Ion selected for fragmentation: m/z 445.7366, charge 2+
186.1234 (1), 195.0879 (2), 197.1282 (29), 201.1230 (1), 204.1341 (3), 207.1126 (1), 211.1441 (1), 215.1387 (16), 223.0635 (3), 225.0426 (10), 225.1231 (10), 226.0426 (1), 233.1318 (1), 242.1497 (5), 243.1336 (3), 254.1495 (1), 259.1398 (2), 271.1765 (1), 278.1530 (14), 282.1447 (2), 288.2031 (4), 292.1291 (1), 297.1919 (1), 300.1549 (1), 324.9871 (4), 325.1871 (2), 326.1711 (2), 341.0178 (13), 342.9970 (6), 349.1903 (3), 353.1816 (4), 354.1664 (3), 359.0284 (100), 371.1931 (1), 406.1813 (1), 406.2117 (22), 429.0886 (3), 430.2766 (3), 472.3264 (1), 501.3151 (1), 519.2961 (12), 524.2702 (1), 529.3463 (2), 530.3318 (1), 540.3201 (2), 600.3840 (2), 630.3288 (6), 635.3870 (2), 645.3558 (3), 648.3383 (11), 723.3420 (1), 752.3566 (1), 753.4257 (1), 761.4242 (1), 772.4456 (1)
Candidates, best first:
1) ELELGAMK: 99%
Modified residues: none | Theoretical neutral mass: 889.4579 Da | Bond coverage: 6 of 7 | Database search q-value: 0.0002 | Measured neutral mass: 889.459 Da
Marked peaks: 278.1530 y2; 349.1903 y3; 406.2117 y4; 519.2961 y5; 648.3383 y6; 761.4242 y7; 243.1336 b2; 630.3288 y6-H2O; 225.1231 b2-H2O; 354.1664 b3-H2O; 524.2702 b5-H2O; 215.1387 a2; 242.1497 internal-LGA; 282.1447 internal-ELG-H2O; 300.1549 internal-ELG; 371.1931 internal-ELGA

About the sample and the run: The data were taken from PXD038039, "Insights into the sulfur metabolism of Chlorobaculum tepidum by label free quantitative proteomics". The sample is from Chlorobaculum tepidum TLS. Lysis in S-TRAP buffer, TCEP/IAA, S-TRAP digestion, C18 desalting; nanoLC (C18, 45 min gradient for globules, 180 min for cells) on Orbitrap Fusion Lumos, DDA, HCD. The sample: material: whole cell lysate; time: 20 hours post incubation. Protease used: trypsin. Ion dissociation was performed by HCD.